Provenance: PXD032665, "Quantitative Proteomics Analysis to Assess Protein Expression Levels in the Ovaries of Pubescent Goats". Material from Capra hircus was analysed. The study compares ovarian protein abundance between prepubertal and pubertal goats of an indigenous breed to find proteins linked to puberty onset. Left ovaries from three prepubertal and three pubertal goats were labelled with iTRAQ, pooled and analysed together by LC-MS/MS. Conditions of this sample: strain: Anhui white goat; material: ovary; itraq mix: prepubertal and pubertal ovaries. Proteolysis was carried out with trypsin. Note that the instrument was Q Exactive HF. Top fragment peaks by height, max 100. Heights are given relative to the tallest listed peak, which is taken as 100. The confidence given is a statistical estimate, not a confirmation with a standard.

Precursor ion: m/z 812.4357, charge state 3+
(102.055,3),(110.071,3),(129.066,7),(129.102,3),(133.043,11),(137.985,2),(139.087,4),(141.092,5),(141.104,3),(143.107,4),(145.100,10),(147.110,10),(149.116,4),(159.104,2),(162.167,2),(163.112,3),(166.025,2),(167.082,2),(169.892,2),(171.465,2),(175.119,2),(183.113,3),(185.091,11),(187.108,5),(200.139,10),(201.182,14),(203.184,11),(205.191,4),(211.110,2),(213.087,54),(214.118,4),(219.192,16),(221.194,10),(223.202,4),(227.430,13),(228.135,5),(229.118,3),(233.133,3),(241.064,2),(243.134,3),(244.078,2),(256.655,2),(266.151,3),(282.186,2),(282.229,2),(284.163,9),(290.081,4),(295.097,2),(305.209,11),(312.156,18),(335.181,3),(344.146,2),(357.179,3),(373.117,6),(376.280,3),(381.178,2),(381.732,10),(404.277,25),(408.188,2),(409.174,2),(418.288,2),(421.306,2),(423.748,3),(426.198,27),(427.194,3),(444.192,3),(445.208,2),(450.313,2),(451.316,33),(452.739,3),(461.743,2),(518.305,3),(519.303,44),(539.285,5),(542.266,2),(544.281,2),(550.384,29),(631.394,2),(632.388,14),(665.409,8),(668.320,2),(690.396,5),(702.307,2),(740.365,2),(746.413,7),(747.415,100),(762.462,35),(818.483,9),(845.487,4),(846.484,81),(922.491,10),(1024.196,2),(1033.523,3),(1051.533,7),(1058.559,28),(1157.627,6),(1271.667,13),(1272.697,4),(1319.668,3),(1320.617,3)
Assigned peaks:
y1 +K(+304.21) 451.32
y2 +V 550.38
y3 +D 665.41
y4 +P 762.46
y4²⁺ 381.73
y5 +C(+57.02) 922.49
y5²⁺ 461.74
y6 +E 1051.53
b1 +(+304.21)-V 404.28
b2 +D 519.30
b3 +I 632.39
b4 +D 747.42
b5 +V 846.48
b7 +PD 1058.56
b8 +V 1157.63
b9 +N 1271.67
y5-H2O²⁺ 452.74
y6-H2O 1033.52
a1 376.28
a5 818.48
internal PD-CO 185.09
internal NI-CO 200.14
internal PD 213.09
internal VN 214.12
internal NI 228.14
internal DI 229.12
internal IE 243.13
internal EC(+57.02) 290.08
internal DVP 312.16
internal DID 344.15
internal C(+57.02)PD 373.12
internal PDVN 426.20
internal PDVNIE 668.32
imm E 102.06
imm C(cam) 133.04
cleaved tag 305.21
Best match: (+304.21)-VDIDVPDVNIEC(+57.02)PDVK(+304.21)
Assignment confidence: 99%
Modified residues: an iTRAQ 8-plex tag on the N-terminus, carbamidomethylation on C12 and an iTRAQ 8-plex tag on K16
Molecular formula: C92[13C]14H175N25[15N]2O35S
Theoretical neutral mass: 2434.2875 Da
Precursor mass error: -0.9 ppm
Species: Capra hircus
Neutral mass: 2434.285 Da
Order not shown by the fragments: P6-D7